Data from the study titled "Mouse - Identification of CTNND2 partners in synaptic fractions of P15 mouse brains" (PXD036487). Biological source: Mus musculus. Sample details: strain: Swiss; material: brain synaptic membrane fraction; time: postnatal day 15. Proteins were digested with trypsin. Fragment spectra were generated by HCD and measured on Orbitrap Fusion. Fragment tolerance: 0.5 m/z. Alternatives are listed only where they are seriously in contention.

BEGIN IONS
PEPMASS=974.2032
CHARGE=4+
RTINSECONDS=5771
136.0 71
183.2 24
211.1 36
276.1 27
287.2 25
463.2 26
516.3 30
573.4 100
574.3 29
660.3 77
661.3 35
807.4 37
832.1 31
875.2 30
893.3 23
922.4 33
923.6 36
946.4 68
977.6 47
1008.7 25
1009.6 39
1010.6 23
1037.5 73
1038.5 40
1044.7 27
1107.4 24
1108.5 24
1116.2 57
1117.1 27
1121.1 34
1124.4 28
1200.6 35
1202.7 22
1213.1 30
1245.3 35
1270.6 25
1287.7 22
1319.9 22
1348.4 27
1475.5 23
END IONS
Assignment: EFGISPSDIPFSQGGGSRPDLSPSYDYDDFSPSITR
Posterior probability: 0.90
Modified residues: none | Precursor error: +3.4 ppm | Matched intensity: 60% | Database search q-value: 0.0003 | Observed mass: 3892.784 Da
Annotation: 136.0 = imm. Y; 276.1 = y2; 287.2 = y5²⁺; 516.3 = b5-H2O; 573.4 = y5; 574.3 = y5 M+1; 660.3 = y6; 661.3 = y6 M+1; 807.4 = y7; 832.1 = y14²⁺; 875.2 = y15²⁺; 922.4 = y8; 946.4 = b9; 1037.5 = y9; 1038.5 = y9 M+1; 1116.2 = y19²⁺; 1121.1 = y31³⁺; 1200.6 = y10; 1245.3 = y23²⁺